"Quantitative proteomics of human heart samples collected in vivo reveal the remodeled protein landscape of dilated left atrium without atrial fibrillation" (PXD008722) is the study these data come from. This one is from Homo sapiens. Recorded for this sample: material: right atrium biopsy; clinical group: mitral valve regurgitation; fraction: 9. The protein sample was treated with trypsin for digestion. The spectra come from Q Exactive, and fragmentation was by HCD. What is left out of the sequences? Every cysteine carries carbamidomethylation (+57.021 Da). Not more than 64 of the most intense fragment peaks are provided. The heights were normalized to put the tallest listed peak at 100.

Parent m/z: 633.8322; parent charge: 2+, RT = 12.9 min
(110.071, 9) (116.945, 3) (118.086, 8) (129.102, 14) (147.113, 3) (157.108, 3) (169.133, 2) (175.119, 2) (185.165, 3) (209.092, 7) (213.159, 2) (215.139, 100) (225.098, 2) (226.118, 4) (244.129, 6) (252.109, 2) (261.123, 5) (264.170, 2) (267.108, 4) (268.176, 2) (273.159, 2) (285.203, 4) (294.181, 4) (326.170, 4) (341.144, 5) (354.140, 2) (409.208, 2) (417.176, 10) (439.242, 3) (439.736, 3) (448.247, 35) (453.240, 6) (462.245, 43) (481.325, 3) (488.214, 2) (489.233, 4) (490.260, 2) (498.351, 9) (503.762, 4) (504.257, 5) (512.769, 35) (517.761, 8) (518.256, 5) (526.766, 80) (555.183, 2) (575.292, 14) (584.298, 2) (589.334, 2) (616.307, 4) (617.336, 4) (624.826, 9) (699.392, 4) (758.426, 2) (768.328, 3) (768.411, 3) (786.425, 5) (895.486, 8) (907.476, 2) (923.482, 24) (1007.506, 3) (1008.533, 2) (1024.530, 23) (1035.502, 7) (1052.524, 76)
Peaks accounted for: 118.086 is y1, 215.139 is y2, 285.203 is b2, 481.325 is b4, 699.392 is b5, 786.425 is b6, 923.482 is b7, 462.245 is b7^2+, 1052.524 is b8, 526.766 is b8^2+, 575.292 is b9^2+, 326.170 is y3-H2O, 768.328 is y6-H2O, 268.176 is b2-NH3, 768.411 is b6-H2O, 453.240 is b7-H2O^2+, 1035.502 is b8-NH3, 517.761 is b8-H2O^2+, 518.256 is b8-NH3^2+, 758.426 is a6, 895.486 is a7, 1024.530 is a8, 624.826 is parent-H2O^2+, 225.098 is internal-SH, 267.108 is internal-HE, 354.140 is internal-SHE, 110.071 is H immonium
Suggested sequence: RKPVW[Dioxidation]SHEPV
Chance of being right: 0.90
Modified residues: dioxidation on W5
Calculated monoisotopic mass: 1265.6517 Da
Error: -1.4 ppm
Bond coverage: 7 of 9
Source protein: Enoyl-CoA hydratase domain-containing protein 3, mitochondrial (ECHDC3, Q96DC8)
Residues: 294-303
Taxon: Homo sapiens